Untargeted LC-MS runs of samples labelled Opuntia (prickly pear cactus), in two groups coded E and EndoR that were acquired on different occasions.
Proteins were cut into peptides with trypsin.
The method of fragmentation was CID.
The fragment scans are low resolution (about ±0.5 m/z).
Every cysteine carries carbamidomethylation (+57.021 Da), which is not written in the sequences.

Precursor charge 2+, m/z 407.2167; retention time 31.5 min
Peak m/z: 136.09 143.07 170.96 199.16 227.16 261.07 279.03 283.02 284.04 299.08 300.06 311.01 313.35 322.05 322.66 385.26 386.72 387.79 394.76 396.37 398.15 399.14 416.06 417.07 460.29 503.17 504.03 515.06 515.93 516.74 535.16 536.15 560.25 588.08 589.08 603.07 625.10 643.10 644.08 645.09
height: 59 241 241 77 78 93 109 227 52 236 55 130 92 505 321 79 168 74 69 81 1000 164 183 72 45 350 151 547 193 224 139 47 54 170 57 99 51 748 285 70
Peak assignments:
* 279.03 = y2
* 416.06 = y3
* 515.06 = y4
* 643.10 = y5
* 322.05 = y5^2
* 170.96 = b2
* 299.08 = b3
* 535.16 = b5
* 261.07 = y2-H2O
* 143.07 = a2
* 136.09 = immonium Y
* 417.07 = y3 isotope
* 515.93 = y4 isotope
* 536.15 = b5 isotope
* 644.08 = y5 isotope
Putative peptide: GLQVHPY 95%
Chemical formula: C38H56N10O10
Theoretical neutral mass: 812.4181 Da
Matched intensity: 48%
Bonds covered: 4 of 6
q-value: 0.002
Observed mass: 812.419 Da
Termini: one end was not made by the enzyme